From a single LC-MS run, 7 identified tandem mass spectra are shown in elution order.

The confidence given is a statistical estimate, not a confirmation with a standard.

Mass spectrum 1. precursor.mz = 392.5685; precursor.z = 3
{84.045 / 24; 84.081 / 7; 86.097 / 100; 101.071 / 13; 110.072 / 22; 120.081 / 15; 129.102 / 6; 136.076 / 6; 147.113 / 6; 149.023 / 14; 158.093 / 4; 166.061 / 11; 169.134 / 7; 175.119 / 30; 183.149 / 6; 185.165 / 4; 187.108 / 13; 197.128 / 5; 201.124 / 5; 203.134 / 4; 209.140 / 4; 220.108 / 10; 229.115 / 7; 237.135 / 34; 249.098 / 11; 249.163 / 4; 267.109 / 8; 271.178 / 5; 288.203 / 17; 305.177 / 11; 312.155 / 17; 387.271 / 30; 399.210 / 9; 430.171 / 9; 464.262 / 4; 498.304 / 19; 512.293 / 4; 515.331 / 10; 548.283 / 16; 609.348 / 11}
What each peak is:
mz,ion
175.119,y1
288.203,y2
387.271,y3
515.331,y4
237.135,b2
548.283,b5
158.093,y1-NH3
271.178,y2-NH3
498.304,y4-NH3
209.140,a2
169.134,internal PV-CO
197.128,internal PV
312.155,internal PVD
84.045,imm. Q-NH3
86.097,imm. L/I
101.071,imm. Q
110.072,imm. H
Proposed sequence: VHPVDLQVIR (confidence 99%)

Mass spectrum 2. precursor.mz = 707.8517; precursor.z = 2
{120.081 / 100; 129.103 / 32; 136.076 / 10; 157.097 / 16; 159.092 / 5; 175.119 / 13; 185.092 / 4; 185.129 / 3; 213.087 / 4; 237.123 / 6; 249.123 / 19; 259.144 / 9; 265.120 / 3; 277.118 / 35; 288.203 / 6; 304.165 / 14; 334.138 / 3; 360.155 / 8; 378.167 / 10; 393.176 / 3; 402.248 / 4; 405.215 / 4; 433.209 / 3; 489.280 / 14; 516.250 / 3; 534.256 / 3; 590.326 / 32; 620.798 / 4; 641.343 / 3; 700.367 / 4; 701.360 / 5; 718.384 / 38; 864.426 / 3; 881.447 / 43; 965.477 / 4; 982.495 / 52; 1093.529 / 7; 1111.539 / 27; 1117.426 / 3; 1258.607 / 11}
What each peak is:
mz,ion
175.119,y1
288.203,y2
402.248,y3
489.280,y4
590.326,y5
718.384,y6
881.447,y7
982.495,y8
1111.539,y9
1258.607,y10
157.097,b2
304.165,b3
433.209,b4
534.256,b5
700.367,y6-H2O
701.360,y6-NH3
864.426,y7-NH3
965.477,y8-NH3
1093.529,y9-H2O
620.798,y10-H2O^2
516.250,b5-H2O
129.103,a2
405.215,a4
237.123,internal TY-CO
249.123,internal FE-CO
265.120,internal TY
277.118,internal FE
360.155,internal FET-H2O
378.167,internal FET
393.176,internal TYQ
120.081,imm. F
136.076,imm. Y
Proposed sequence: GVFETYQTSNLR (confidence 99%)

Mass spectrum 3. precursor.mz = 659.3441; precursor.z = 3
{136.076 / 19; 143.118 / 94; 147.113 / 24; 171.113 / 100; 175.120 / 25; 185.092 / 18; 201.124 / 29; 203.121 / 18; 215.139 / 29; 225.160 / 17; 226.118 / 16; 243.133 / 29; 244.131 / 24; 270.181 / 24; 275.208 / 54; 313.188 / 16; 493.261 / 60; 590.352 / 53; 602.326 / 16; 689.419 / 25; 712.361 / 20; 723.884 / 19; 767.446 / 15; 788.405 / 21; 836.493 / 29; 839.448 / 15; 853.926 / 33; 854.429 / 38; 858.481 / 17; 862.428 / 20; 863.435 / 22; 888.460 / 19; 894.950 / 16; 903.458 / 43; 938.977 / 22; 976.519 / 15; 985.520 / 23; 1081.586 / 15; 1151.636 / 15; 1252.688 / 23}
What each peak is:
mz,ion
147.113,y1
275.208,y2
590.352,y5
689.419,y6
836.493,y7
1151.636,y10
1252.688,y11
723.884,y13^2
788.405,y14^2
853.926,y15^2
903.458,y16^2
938.977,y17^2
171.113,b2
270.181,b3
894.950,y16-NH3^2
143.118,a2
201.124,internal SL
244.131,internal DK
854.429,y15^2 M+1
Proposed sequence: VAVMEGHTESVFVSLDKK (confidence 99%)

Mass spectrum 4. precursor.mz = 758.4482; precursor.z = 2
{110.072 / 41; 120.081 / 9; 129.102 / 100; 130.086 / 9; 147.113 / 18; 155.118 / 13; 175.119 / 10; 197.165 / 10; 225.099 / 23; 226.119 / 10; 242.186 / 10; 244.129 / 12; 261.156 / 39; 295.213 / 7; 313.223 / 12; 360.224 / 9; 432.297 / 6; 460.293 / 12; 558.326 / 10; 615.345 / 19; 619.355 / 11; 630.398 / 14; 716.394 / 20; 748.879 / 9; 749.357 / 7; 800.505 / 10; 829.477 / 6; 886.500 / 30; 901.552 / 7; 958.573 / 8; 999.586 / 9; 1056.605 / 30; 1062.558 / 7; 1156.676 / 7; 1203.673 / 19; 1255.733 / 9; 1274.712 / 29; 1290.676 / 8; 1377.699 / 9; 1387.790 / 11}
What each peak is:
mz,ion
147.113,y1
261.156,y2
360.224,y3
558.326,y5
615.345,y6
716.394,y7
829.477,y8
886.500,y9
999.586,y10
1056.605,y11
1203.673,y12
1274.712,y13
1387.790,y14
242.186,b2
313.223,b3
460.293,b4
630.398,b6
800.505,b8
901.552,b9
958.573,b10
1156.676,b12
1255.733,b13
129.102,y1-H2O
130.086,y1-NH3
244.129,y2-NH3
295.213,b3-H2O
432.297,a4
120.081,imm. F
Proposed sequence: KLAFGLGLTGPTVNK (confidence 99%)

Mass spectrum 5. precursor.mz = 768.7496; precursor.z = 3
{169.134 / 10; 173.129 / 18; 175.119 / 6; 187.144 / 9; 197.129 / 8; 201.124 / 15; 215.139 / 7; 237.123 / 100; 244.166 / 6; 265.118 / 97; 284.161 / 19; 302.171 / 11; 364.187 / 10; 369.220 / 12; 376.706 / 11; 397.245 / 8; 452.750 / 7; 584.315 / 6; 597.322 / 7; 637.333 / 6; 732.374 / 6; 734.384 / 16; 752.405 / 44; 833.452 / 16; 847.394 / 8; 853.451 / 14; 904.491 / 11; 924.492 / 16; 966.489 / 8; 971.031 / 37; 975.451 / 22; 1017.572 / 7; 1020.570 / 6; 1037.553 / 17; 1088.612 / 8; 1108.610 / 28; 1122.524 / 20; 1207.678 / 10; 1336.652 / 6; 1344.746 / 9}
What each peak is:
mz,ion
175.119,y1
369.220,y3
584.315,y5
752.405,y7
376.706,y7^2
853.451,y8
924.492,y9
1108.610,y11
1207.678,y12
1344.746,y13
971.031,y19^2
1020.570,y20^2
265.118,b2
364.187,b3
904.491,b18^2
237.123,a2
169.134,internal VP-CO
173.129,internal SL-CO
197.129,internal VP
201.124,internal SL
284.161,internal PVS
397.245,internal PVSL
597.322,internal PVSLEA
Proposed sequence: TYVPVSLEAHVALATPASQPPR (confidence 99%)

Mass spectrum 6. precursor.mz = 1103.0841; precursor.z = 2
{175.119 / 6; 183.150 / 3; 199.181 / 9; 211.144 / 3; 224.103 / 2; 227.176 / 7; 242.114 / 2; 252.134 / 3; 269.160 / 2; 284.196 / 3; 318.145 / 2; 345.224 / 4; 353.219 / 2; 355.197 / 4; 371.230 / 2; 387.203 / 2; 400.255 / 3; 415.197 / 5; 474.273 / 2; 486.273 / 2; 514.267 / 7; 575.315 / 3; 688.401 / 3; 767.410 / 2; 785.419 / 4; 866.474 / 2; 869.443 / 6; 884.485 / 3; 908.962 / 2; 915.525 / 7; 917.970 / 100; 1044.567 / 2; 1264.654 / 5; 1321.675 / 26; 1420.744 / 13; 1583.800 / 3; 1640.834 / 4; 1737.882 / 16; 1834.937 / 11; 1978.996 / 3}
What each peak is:
mz,ion
175.119,y1
345.224,y3
474.273,y4
575.315,y5
688.401,y6
915.525,y9
1044.567,y10
1264.654,y12
1321.675,y13
1420.744,y14
1583.800,y15
1640.834,y16
1737.882,y17
869.443,y17^2
1834.937,y18
917.970,y18^2
1978.996,y20
227.176,b2
284.196,b3
371.230,b4
785.419,b8
884.485,b9
908.962,y18-H2O^2
353.219,b4-H2O
767.410,b8-H2O
866.474,b9-H2O
199.181,a2
224.103,internal GSP-H2O
242.114,internal GSP
252.134,internal PPG
318.145,internal PGY
355.197,internal IGSP
415.197,internal PPGY
514.267,internal PPGYV
Proposed sequence: LIGSPPGYVGYGEGGLLTEAVR (confidence 99%)

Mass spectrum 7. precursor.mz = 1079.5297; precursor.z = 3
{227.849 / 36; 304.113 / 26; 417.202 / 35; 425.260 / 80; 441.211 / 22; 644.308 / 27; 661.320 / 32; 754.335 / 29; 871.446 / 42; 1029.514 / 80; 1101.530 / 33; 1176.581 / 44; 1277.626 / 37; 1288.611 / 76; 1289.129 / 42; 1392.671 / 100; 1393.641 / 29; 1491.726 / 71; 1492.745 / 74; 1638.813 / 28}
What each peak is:
mz,ion
425.260,y3
871.446,y7
1029.514,y9
1176.581,y10
1277.626,y11
1392.671,y12
1491.726,y13
1638.813,y14
1288.611,y24^2
417.202,b4
661.320,b6
1101.530,b11
304.113,internal SDT
441.211,internal PSGQA
Proposed sequence: ISDTPFPSGQAPTDALFVDTFSASMLDHLR (confidence 90%)

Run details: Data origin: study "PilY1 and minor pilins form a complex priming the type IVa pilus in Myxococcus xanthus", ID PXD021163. Sample species: Myxococcus xanthus DK 1622. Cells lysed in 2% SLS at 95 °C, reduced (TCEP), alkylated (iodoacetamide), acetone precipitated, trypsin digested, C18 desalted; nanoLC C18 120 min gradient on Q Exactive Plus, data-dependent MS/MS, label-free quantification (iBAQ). Experimental condition: strain: DK1622 derivative. Digestion was done with trypsin.